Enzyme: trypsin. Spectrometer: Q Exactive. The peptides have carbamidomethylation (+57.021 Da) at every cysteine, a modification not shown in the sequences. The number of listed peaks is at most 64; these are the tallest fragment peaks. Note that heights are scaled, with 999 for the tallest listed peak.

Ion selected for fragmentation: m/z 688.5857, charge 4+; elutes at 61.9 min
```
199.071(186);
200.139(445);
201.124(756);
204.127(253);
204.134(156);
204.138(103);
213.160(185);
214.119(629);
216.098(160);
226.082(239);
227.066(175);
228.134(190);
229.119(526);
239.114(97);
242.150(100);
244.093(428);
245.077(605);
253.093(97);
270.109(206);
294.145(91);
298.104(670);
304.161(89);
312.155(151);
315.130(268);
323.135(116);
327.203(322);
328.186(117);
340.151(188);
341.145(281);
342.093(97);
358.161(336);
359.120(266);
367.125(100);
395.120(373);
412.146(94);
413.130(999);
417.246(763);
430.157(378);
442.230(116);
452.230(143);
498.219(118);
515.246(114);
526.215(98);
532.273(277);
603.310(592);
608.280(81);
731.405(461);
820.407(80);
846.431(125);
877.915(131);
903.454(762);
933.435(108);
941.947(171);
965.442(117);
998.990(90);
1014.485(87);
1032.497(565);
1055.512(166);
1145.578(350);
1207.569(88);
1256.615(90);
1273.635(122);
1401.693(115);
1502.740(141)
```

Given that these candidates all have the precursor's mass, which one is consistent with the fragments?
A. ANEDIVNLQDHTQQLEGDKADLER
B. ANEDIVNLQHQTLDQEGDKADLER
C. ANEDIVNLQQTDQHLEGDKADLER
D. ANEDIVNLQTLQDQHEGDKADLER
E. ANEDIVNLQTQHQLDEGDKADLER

A; ANEDIVNLQDHTQQLEGDKADLER.

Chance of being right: 99%
Explained peaks: y2 304.161 | y3 417.246 | y4 532.273 | y5 603.310 | y6 731.405 | y7 846.431 | y8 903.454 | y8++ 452.230 | y9 1032.497 | y10 1145.578 | y11 1273.635 | y12 1401.693 | y13 1502.740 | y14++ 820.407 | y15++ 877.915 | y16++ 941.947 | y18++ 1055.512 | b3 315.130 | b4 430.157 | y4-NH3 515.246 | y9-H2O 1014.485 | y11-NH3 1256.615 | y16-NH3++ 933.435 | b3-NH3 298.104 | b4-H2O 412.146 | b4-NH3 413.130 | b5-NH3 526.215 | int(KA) 200.139 | int(DI-CO) 201.124 | int(IV) 213.160 | int(VN) 214.119 | int(NE-CO) 216.098 | int(NE-H2O) 226.082 | int(ED-H2O) 227.066 | int(NL) 228.134 | int(DI) 229.119 | int(HT) 239.114 | int(LQ) 242.150 | int(NE) 244.093 | int(ED) 245.077 | int(DH) 253.093 | int(IVN) 327.203 | int(DIV) 328.186 | int(EDI-H2O) 340.151 | int(EDI) 358.161 | int(NED) 359.120 | int(DIVN) 442.230